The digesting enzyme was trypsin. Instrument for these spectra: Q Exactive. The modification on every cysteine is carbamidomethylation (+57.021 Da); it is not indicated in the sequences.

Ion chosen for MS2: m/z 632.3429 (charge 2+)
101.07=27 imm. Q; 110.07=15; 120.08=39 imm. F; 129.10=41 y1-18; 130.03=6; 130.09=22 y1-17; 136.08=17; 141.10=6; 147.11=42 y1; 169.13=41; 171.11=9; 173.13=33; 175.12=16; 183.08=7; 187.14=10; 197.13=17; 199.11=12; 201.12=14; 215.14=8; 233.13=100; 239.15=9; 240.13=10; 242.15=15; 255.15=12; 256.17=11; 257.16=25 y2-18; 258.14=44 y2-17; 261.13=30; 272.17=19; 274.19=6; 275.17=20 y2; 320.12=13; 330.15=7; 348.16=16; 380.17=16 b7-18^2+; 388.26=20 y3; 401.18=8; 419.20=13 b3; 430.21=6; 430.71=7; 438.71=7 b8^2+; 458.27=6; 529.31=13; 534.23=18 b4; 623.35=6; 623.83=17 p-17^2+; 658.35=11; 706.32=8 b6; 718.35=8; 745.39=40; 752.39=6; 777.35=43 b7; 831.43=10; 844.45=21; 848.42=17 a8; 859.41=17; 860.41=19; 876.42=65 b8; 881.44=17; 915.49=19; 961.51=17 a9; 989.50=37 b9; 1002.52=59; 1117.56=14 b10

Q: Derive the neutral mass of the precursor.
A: M = (m/z − 1.00728) × 2 = 1262.671 Da.

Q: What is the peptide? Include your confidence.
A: RFDDATAVLQK
Certainty: very likely, 90%
Other possibilities: none close
Apparently also in the isolation window: M[Oxidation]ISAVSEASVPR, 2+, precursor 631.83. Ions: y1 (175.12), b2 (261.13), y2 (272.17), b3 (348.16), y4 (458.27), y5 (529.31), y6 (658.35), y7 (745.39), y8 (844.45), y9 (915.49), y10 (1002.52)